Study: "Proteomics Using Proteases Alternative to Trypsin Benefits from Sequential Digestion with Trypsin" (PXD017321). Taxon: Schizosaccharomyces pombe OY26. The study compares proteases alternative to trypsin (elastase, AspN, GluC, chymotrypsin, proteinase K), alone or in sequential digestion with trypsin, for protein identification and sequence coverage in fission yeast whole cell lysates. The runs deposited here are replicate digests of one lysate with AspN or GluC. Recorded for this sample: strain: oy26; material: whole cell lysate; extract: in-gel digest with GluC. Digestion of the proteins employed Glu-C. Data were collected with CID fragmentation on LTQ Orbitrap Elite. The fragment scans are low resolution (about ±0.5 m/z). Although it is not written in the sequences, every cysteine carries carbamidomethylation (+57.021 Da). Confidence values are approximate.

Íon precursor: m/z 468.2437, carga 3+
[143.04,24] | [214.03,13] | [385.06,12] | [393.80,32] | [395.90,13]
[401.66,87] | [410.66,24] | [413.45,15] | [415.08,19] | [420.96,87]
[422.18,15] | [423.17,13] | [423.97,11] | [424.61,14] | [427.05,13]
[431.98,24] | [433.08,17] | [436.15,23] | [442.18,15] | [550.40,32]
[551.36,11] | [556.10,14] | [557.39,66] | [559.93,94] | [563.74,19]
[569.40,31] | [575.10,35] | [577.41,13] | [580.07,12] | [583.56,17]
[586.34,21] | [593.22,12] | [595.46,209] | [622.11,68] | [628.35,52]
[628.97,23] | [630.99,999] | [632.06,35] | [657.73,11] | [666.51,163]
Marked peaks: {"559.93": "y9++", "595.46": "y10++ +A", "630.99": "y11++ +A", "420.96": "y11+++", "666.51": "y12++ +A", "143.04": "b2 +AA", "628.35": "b12++", "586.34": "y10-H2O++"}
Ranked matches:
1. AAAAAQKKKEEEE, near certain, 99%
PTMs: none
Chemical formula: C58H99N17O23
Calculated monoisotopic mass: 1401.7100 Da
Explained intensity: 69%
Protein: Zuotin (zuo1, Q9Y7I8)
Location: 310-322
Precursor neutral mass: 1401.709 Da
Order not fixed by the main ion series: A5-E12